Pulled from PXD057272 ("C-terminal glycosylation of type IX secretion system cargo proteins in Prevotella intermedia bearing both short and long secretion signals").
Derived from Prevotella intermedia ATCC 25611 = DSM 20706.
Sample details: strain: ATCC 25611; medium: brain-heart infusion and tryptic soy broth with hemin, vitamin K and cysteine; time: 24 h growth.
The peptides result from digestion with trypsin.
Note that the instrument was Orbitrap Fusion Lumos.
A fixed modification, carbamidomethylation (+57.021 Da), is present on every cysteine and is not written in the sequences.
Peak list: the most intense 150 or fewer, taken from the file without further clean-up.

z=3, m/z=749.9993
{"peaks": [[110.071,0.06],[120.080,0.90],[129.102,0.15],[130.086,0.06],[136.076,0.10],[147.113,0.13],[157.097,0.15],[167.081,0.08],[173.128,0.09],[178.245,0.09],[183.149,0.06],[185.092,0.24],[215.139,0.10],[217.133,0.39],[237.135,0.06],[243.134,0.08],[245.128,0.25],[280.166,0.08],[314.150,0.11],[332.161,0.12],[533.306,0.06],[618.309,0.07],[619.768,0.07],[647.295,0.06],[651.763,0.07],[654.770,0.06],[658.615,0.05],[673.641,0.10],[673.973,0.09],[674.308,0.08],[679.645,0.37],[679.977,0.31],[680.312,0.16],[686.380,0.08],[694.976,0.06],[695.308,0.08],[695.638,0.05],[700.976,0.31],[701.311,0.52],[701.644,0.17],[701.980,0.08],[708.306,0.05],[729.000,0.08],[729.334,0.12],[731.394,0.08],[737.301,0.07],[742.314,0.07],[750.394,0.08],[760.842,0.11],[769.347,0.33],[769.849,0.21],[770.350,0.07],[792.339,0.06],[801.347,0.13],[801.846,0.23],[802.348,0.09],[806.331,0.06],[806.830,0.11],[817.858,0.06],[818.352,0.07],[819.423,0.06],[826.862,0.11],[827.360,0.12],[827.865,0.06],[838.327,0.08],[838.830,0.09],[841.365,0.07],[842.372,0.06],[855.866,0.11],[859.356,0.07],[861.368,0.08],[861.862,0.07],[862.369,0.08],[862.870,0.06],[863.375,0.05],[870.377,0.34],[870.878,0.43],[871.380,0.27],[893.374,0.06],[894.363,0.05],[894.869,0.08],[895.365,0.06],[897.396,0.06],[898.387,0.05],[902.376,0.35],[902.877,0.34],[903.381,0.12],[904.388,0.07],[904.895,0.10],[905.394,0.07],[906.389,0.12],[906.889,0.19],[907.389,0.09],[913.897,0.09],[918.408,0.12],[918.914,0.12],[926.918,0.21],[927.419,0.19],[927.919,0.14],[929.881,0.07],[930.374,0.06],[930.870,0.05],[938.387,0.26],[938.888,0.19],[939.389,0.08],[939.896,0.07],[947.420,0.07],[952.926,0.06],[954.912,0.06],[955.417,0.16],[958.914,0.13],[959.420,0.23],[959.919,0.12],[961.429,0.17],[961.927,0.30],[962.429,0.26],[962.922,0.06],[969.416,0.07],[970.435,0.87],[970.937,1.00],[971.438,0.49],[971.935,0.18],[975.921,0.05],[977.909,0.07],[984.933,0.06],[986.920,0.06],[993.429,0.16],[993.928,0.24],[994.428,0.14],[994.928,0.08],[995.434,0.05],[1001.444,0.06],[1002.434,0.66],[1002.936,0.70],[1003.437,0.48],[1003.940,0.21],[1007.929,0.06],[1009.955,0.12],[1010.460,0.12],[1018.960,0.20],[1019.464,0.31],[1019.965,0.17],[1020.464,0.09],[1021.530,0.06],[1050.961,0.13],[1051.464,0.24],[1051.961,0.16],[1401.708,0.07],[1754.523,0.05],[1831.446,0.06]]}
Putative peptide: no reliable match
Measured neutral mass: 2246.976 Da